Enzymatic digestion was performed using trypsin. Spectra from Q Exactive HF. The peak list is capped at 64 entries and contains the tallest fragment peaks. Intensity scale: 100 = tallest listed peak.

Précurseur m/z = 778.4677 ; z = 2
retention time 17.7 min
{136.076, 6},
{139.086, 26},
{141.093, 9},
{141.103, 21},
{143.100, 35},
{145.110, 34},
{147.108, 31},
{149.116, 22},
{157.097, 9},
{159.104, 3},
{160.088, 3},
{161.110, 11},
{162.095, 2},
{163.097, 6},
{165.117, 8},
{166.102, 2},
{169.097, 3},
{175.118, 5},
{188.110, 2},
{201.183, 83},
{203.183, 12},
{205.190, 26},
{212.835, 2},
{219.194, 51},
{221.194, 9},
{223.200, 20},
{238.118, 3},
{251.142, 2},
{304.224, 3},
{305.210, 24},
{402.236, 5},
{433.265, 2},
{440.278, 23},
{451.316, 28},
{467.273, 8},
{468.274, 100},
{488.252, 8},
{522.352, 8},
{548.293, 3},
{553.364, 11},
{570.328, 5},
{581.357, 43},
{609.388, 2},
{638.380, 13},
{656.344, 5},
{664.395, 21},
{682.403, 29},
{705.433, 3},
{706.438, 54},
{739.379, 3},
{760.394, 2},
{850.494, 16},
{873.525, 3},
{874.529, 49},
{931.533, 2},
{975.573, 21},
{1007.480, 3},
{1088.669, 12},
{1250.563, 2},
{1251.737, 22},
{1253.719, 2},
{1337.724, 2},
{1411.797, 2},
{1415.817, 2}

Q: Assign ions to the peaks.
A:
- y1 +K[iTRAQ8plex], 451.316
- y2 +A, 522.352
- y3 +S, 609.388
- y4 +P, 706.438
- y6 +PA, 874.529
- y7 +T, 975.573
- b1 +[iTRAQ8plex]-Y, 468.274
- b2 +I, 581.357
- b3 +T, 682.403
- b5 +PA, 850.494
- b3-H2O, 664.395
- a1, 440.278
- a2, 553.364
- int PA-CO, 141.103
- int PA, 169.097
- Imm-Y, 136.076
- intact tag, 305.210

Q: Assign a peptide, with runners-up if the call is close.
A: [iTRAQ8plex]-YITPAPSAK[iTRAQ8plex]
Reliability: 0.99
Other contenders: none

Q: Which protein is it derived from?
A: Dihydropyrimidinase-related protein 1 (A0A3Q1FPB6), residues 616 to 624 (not unique: other genes encoding it, 1).

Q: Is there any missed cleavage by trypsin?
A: Count: 0.

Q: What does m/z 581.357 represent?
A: Peak at m/z 581.357, assigned b2: the first 2 residues (YI), charge 1+.

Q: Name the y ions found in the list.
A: y1, y2, y3, y4, y6 and y7.